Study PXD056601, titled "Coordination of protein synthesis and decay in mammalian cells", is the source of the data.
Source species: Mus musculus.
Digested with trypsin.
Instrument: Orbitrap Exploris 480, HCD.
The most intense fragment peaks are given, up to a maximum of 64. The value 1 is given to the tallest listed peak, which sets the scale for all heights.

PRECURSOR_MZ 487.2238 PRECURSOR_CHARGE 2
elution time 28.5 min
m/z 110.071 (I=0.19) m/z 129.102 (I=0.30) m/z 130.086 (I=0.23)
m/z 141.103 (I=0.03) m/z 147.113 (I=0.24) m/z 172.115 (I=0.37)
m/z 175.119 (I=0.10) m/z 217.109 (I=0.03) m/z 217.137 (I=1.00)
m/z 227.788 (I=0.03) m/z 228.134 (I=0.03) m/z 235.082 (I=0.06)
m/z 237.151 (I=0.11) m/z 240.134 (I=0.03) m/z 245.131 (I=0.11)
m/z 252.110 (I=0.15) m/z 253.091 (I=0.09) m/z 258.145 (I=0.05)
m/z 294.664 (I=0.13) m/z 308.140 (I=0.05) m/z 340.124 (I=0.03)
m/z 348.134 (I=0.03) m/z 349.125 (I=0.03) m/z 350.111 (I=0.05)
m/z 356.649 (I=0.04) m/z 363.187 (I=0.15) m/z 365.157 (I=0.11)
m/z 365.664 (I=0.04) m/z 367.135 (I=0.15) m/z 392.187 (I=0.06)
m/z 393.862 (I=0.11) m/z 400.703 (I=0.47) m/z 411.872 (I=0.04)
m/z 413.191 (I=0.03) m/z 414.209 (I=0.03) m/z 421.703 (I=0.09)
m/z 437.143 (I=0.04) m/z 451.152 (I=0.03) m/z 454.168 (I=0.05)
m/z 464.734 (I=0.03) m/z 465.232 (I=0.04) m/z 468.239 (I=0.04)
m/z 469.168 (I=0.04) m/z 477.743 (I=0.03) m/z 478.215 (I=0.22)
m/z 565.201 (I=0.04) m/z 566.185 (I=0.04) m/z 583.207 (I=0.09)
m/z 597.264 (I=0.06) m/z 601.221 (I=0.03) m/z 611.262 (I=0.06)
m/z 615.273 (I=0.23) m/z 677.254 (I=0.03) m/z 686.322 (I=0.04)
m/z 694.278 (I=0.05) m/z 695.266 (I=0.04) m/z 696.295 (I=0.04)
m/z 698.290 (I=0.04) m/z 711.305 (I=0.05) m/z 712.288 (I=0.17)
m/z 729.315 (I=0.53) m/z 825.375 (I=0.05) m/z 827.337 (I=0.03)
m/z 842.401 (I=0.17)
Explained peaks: 147.113 y1; 363.187 y3; 478.215 y4; 615.273 y5; 308.140 y5^2; 729.315 y6; 842.401 y7; 421.703 y7^2; 245.131 b2; 611.262 b5; 698.290 b6; 827.337 b7; 129.102 y1-18; 130.086 y1-17; 258.145 y2-18; 597.264 y5-18; 711.305 y6-18; 712.288 y6-17; 356.649 y6-17^2; 825.375 y7-17; 413.191 y7-17^2; 217.137 a2; 228.134 internal IN; 252.110 internal NH; 253.091 internal HD; 340.124 internal HDS; 367.135 internal NHD; 454.168 internal NHDS; 469.168 internal HDSE; 110.071 imm. H
First choice: MINHDSEK
Certainty: very high, 99%
Theoretical neutral mass: 972.4335 Da; Precursor mass error: -0.4 ppm; Bonds covered: 7 of 7; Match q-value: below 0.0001; Source protein: Cullin-2 (Cul2, Q9D4H8); Position in protein: 622-629; Protein's organism: Mus musculus; Order not shown by the fragments: none